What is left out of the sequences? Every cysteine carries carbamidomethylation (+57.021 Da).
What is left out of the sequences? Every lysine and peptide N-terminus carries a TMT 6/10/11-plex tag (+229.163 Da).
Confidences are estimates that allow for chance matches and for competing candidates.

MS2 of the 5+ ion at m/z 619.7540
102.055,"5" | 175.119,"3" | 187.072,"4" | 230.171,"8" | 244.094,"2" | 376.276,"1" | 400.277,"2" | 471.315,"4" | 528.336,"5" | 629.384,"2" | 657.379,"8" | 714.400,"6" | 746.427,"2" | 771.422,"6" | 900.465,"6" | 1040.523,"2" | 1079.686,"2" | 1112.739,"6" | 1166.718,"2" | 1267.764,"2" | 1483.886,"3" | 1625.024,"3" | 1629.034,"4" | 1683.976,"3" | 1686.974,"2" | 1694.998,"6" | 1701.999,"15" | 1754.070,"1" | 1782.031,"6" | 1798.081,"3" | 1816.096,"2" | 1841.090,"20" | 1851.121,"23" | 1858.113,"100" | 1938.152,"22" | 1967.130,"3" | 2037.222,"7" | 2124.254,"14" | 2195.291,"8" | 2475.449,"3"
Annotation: 376.276 y1 | 1079.686 y6 | 1166.718 y7 | 1267.764 y8 | 1625.024 y9 | 1754.070 y10 | 1851.121 y11 | 1938.152 y12 | 2037.222 y13 | 2124.254 y14 | 2195.291 y15 | 400.277 b2 | 471.315 b3 | 528.336 b4 | 657.379 b5 | 714.400 b6 | 771.422 b7 | 900.465 b8 | 1040.523 b10-H2O | 629.384 a5 | 244.094 int(GEG) | 102.055 imm. E | 230.171 whole tag
Proposed sequence: LGAGEGGEASVSPEKTSTTSKGK (99%)
Modified residues: only the fixed ones; Elemental formula: C121[13C]16H232N30[15N]4O45; Calculated monoisotopic mass: 3093.7329 Da; Matched intensity: 43%; From protein: Treacle protein (TCOF1, Q13428)

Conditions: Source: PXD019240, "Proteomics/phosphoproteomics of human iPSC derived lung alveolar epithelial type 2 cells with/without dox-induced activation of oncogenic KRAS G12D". The sample material stems from Homo sapiens. Protease for the digest: trypsin. Instrument of acquisition: Q Exactive HF-X. The software merged each recognised isotope cluster into one peak at charge 1.